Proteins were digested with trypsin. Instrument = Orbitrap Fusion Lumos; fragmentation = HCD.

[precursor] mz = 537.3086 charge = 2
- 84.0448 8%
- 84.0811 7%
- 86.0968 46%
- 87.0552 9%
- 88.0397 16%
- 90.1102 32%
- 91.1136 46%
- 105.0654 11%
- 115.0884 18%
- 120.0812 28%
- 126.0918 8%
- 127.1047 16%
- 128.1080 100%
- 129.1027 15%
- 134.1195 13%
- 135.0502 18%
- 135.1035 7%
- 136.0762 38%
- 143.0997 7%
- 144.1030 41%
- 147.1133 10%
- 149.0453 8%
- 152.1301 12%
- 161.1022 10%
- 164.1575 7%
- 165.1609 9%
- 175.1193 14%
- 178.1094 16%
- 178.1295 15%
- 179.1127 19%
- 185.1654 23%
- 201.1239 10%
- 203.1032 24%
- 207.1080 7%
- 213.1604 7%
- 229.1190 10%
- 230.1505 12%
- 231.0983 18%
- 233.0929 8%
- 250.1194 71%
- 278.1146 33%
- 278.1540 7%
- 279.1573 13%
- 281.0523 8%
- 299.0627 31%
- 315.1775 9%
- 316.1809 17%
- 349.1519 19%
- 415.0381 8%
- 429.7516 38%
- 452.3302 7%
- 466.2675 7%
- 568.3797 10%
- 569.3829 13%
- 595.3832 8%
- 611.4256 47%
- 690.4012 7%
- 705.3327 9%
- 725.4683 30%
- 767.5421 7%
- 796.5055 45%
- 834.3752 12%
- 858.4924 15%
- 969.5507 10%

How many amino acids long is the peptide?
9 residues in total.

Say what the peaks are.
175.1193 is y1; 611.4256 is y5; 725.4683 is y6; 796.5055 is y7; 278.1146 is b2; 349.1519 is b3; 87.0552 is a1; 250.1194 is a2; 86.0968 is immonium L/I; 136.0762 is immonium Y

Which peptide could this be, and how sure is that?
{"NYANPILLR": "firm, 98%"}

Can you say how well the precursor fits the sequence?
-0.3 ppm, based on a calculated m/z of 537.3087.